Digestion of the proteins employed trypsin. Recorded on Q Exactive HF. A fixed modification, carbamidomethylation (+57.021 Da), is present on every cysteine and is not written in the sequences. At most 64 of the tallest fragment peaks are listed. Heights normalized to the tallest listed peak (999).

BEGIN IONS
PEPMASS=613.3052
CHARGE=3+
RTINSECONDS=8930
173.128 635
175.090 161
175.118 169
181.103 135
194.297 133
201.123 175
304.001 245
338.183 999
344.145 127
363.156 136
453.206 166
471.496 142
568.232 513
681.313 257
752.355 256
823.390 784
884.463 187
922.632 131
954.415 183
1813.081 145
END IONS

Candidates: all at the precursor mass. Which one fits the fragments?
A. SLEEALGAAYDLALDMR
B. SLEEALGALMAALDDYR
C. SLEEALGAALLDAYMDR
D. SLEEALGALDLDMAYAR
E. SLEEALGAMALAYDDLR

Answer B: SLEEALGALMAALDDYR. A count of matched b and y ions gives 2 for A, 9 for B, 2 for C, 3 for D and 4 for E.

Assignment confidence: 0.99
Identified fragments:
ion	m/z
a2	173.128
y1	175.118
b2	201.123
y2	338.183
int(LDD)	344.145
y3	453.206
y4	568.232
y5	681.313
y6	752.355
y7	823.390
b9	884.463